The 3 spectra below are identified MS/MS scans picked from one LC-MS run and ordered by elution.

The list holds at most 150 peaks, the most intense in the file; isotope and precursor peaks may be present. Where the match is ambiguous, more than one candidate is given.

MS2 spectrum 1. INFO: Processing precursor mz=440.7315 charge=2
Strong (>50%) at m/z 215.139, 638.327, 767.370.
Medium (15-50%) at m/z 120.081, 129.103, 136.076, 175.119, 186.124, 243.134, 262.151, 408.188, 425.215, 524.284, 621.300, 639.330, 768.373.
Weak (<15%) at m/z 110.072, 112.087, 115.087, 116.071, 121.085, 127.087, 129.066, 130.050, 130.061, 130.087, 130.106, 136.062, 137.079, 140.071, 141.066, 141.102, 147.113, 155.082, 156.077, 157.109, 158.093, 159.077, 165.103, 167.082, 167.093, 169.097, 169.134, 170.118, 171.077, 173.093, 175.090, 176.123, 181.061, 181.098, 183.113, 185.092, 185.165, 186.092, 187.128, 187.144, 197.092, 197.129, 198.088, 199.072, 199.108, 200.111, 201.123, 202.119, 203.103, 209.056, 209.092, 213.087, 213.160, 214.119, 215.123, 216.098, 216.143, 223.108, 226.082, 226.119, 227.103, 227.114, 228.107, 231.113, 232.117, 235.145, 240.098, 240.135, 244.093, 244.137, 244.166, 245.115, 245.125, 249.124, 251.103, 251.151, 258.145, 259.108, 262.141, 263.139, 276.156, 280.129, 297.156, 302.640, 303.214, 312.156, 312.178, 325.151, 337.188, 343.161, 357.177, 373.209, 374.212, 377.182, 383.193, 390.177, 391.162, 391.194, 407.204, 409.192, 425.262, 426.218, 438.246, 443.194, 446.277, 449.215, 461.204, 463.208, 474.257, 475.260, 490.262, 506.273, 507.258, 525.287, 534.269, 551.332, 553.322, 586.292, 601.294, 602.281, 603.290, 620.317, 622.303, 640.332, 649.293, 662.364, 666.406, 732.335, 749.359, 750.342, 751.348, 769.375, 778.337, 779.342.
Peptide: IENVYSR
Probability correct: 99%
Backbone bonds with an ion: 6 of 6
Protein's organism: Mus musculus
Peak assignments:
ion	m/z
y1 +R	175.12
y2 +S	262.15
y3 +Y	425.22
y4 +V	524.28
y5 +N	638.33
y6 +E	767.37
b2 +IE	243.13
b3 +N	357.18
y1-H2O	157.11
y1-NH3	158.09
y2-NH3	245.13
y3-H2O	407.20
y3-NH3	408.19
y4-H2O	506.27
y4-NH3	507.26
y5-H2O	620.32
y5-NH3	621.30
y6-H2O	749.36
y6-NH3	750.34
b5-H2O	601.29
b5-NH3	602.28
a2	215.14
NV-CO internal	186.12
NV internal	214.12
EN-CO internal	216.10
YS-CO internal	223.11
EN-H2O internal	226.08
VY-CO internal	235.15
EN internal	244.09
YS internal	251.10
VY internal	263.14
ENV-H2O internal	325.15
ENV internal	343.16
NVY internal	377.18
imm(R-NH3)	112.09
imm(Y)	136.08
imm(Y) isotope	137.08
y1 isotope	176.12
NV-CO internal isotope	187.13
NV internal isotope	215.12
a2 isotope	216.14
b2 isotope	244.14
y3-NH3 isotope	409.19
y3 isotope	426.22
y4 isotope	525.29
y5-NH3 isotope	622.30
y5 isotope	639.33
y5 2nd isotope	640.33
y6-NH3 isotope	751.35
y6 isotope	768.37
y6 2nd isotope	769.38

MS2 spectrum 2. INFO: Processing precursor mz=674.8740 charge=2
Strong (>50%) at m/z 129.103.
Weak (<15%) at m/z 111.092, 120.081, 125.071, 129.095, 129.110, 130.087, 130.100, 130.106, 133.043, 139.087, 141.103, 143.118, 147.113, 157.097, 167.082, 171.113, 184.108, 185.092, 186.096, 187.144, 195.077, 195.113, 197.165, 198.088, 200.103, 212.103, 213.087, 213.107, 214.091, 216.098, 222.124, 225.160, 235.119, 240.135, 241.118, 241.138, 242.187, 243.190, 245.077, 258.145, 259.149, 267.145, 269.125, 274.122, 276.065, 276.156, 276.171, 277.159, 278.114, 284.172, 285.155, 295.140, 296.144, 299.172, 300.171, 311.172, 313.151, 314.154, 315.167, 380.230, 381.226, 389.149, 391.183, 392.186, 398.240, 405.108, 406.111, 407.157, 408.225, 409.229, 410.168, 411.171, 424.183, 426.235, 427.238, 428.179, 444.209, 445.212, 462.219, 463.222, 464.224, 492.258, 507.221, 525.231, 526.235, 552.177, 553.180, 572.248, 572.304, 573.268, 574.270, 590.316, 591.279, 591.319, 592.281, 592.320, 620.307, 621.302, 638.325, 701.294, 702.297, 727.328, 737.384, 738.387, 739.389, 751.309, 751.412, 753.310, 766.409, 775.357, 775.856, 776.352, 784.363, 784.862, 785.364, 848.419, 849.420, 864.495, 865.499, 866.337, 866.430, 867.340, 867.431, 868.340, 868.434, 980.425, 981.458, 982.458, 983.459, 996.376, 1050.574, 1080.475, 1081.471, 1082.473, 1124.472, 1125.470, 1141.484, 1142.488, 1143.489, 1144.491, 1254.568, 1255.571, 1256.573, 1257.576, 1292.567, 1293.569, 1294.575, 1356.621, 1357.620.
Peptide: VAQWLIQEPHK
Probability correct: 90%
Backbone bonds with an ion: 8 of 10
Protein's organism: Mus musculus
Peak assignments:
ion	m/z
y1 +K	147.11
y2 +H	284.17
y3 +P	381.23
y5 +QE	638.33
y6 +I	751.41
y7 +L	864.50
y8 +W	1050.57
b2 +VA	171.11
b3 +Q	299.17
y1-H2O	129.10
y1-NH3	130.09
y2-NH3	267.15
y4-H2O	492.26
y5-NH3	621.30
a2	143.12
y7 isotope	865.50

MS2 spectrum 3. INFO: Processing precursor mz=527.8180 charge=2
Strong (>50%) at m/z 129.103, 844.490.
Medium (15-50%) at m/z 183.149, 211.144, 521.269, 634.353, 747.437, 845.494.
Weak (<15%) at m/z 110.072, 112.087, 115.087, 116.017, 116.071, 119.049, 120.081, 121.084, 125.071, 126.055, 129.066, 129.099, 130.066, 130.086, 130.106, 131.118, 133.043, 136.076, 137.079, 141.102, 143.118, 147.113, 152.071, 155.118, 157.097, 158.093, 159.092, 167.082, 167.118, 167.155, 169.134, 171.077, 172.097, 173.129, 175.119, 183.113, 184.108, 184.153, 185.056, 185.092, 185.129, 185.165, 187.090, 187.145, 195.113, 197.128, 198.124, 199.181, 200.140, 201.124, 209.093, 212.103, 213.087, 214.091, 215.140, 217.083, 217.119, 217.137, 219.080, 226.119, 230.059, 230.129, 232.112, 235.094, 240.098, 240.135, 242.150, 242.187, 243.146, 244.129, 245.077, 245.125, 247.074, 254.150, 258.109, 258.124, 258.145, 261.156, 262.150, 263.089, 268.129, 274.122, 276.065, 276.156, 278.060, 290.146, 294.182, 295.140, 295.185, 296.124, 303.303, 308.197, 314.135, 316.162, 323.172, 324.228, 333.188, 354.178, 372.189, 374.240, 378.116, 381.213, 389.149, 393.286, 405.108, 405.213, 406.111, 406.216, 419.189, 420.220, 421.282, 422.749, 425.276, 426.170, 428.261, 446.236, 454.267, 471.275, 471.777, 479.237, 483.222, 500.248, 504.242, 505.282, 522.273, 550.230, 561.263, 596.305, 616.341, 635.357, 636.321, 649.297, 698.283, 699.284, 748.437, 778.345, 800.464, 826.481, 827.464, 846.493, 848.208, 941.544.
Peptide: LPPILTSASR
Probability correct: 99%
Backbone bonds with an ion: 9 of 9
Protein's organism: Mus musculus
Peak assignments:
ion	m/z
y1 +R	175.12
y2 +S	262.15
y3 +A	333.19
y4 +S	420.22
y5 +T	521.27
y6 +L	634.35
y7 +I	747.44
y8 +P	844.49
y8²⁺	422.75
y9 +P	941.54
y9²⁺	471.28
b2 +LP	211.14
b3 +P	308.20
b4 +I	421.28
y1-NH3	158.09
y2-NH3	245.13
y3-NH3	316.16
y5-NH3	504.24
y6-H2O	616.34
y8-H2O	826.48
y8-NH3	827.46
a2	183.15
a4	393.29
PP-CO internal	167.12
LT-CO internal	187.15
PP internal	195.11
LT-H2O internal	197.13
LT internal	215.14
PIL internal	324.23
PILT internal	425.28
imm(R-NH3)	112.09
a2 isotope	184.15
y9²⁺ isotope	471.78
y5 isotope	522.27
y6 isotope	635.36
y7 isotope	748.44
y8 isotope	845.49
y8 2nd isotope	846.49
Probable co-eluting peptide: NKEQLSDMMMINK, charge 3, m/z 527.92; its peaks: y1 147.11, b2 243.15, y2 261.16, b3 372.19, y3 374.24, b4 500.25, y4 505.28, y5 636.32

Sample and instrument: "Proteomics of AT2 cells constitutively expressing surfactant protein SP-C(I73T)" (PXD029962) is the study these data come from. The specimen is from Mus musculus. Experimental condition: strain: C57BL/6J; material: isolated lung alveolar type 2 cells; genotype: Sftpc I73T knock-in with Emc3 deletion in AT2 cells (I73T/CreERT;Emc3 flox/flox). The peptides result from digestion with trypsin. Fragmentation: HCD; instrument: Q Exactive HF.